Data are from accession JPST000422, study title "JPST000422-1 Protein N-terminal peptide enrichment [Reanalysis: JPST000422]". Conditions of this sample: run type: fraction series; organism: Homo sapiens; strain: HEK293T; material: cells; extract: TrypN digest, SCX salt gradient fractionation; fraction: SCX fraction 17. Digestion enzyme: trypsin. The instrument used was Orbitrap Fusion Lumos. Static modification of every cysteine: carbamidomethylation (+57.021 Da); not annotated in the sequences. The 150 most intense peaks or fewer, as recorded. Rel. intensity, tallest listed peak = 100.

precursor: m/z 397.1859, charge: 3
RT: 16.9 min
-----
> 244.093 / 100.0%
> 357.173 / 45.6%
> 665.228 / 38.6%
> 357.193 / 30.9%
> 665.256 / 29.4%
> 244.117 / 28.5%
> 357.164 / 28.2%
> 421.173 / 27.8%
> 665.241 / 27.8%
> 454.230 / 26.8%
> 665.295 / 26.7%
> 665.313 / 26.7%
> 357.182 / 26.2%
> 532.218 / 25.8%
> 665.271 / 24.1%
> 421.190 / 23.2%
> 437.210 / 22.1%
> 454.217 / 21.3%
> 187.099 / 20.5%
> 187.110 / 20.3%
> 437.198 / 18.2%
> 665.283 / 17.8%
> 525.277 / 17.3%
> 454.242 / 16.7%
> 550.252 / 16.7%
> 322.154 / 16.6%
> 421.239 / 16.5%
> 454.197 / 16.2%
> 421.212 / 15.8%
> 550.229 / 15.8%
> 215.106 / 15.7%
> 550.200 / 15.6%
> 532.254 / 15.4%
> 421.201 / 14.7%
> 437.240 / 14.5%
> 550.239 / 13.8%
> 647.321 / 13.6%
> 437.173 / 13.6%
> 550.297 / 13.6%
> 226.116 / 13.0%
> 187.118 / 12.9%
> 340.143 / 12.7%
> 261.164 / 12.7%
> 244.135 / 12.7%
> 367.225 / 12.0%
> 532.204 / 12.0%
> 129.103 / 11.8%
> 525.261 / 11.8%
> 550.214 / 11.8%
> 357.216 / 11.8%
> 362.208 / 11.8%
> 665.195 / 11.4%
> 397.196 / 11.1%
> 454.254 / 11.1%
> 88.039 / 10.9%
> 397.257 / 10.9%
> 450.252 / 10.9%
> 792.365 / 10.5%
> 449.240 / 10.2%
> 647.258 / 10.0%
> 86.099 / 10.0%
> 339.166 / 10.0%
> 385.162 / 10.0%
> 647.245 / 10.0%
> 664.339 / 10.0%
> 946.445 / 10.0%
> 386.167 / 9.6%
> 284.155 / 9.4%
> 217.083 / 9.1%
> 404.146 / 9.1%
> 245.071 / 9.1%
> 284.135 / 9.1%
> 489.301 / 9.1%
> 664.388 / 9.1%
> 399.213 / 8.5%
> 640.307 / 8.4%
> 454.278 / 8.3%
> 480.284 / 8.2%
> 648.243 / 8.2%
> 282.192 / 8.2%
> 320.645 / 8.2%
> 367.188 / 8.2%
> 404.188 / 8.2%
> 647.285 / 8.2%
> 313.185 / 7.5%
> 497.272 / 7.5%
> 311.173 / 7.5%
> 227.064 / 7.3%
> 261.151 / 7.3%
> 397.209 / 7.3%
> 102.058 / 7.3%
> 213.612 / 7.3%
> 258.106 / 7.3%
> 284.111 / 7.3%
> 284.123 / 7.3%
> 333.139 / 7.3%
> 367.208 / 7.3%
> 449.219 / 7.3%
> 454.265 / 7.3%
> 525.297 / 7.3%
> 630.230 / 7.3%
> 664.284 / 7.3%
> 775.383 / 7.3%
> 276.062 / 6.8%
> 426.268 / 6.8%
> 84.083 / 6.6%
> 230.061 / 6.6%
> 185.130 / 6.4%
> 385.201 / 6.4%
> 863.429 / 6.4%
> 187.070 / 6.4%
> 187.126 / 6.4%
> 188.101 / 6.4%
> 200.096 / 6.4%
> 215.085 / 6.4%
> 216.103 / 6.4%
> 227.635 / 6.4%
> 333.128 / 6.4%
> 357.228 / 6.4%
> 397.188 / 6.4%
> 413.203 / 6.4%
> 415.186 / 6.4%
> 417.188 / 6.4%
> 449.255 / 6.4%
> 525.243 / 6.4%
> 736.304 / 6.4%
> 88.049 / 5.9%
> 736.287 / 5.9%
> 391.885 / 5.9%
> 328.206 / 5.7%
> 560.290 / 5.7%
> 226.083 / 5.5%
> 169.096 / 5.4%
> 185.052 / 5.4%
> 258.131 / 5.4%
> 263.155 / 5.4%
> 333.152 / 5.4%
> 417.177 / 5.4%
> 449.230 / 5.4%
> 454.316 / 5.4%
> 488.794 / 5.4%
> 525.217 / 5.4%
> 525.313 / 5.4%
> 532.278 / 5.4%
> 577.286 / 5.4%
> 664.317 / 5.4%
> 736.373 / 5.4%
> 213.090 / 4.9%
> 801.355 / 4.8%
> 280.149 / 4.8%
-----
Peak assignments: b2 = 244.093, b3 = 357.173, y5 = 665.256, b4 = 454.230, y4-H2O = 532.218, y3 = 421.190, b4-NH3 = 437.198, y4 = 550.229, b3-NH3 = 340.143, y2-NH3 = 244.135, y1-H2O = 129.103, b5 = 525.261, a1 = 88.039, imm L/I = 86.099, b3-H2O = 339.166, y5-H2O = 647.245, y8 = 946.445, y3-NH3 = 404.146, b6 = 640.307, a5 = 497.272, b2-NH3 = 227.064, y2 = 261.151, int LPAD = 397.209, imm E = 102.058, int PAD = 284.123, y5^2 = 333.139, imm K-NH3 = 84.083, a2 = 216.103, y6 = 736.287, b2-H2O = 226.083, y7^2 = 417.177
Call: DQLPADECNK (99%)
Modified residues: only the fixed ones; Elemental formula: C47H76N14O20S; Matched intensity: 27%; Bond coverage: 7 of 9; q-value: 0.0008; Measured neutral mass: 1188.536 Da; Residues the ladder does not order: D1-Q2, N9-K10